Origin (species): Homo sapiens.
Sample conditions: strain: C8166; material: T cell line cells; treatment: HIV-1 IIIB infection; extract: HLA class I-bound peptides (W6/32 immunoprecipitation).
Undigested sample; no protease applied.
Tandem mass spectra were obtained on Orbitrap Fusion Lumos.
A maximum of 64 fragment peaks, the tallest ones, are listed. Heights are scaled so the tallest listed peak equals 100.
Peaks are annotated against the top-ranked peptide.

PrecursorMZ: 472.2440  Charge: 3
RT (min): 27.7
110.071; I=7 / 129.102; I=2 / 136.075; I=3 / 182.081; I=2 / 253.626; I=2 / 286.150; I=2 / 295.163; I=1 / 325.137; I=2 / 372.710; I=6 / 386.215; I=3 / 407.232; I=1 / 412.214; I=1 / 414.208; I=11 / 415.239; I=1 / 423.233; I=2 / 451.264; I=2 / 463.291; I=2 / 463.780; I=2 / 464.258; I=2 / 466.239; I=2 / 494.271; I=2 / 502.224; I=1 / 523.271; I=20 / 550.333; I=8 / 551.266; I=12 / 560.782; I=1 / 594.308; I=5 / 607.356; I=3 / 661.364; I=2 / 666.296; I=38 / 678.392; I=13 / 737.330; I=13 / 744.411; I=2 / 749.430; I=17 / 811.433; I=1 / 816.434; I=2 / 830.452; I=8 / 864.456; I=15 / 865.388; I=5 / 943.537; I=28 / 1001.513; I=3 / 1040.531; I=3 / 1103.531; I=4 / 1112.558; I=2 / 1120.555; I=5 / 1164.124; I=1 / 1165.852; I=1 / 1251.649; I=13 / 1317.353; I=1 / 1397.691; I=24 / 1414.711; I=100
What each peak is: y1 182.081, y2 295.163, y3 451.264, y4 550.333, y5 678.392, y6 749.430, y7 864.456, y8 1001.513, b2 286.150, b3 414.208, b4 551.266, b5 666.296, b6 737.330, b7 865.388, b9 1120.555, b9++ 560.782, y5-NH3 661.364, b5-NH3++ 325.137, b9-NH3 1103.531, a3 386.215, a4 523.271, precursor-H2O+++ 466.239, precursor 1414.711, imm(H) 110.071, imm(Y) 136.075
Sequence: REQHDAQVRLY
Match confidence: 99%
Also possible: none
Formula: C60H95N21O19; Theoretical neutral mass: 1413.7113 Da; Matched intensity: 71%; Bonds covered: 9 of 10; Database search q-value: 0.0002; Source protein: Lamin-B1 (LMNB1, P20700); Precursor neutral mass: 1413.710 Da; Residues whose order the peaks leave open: R1-E2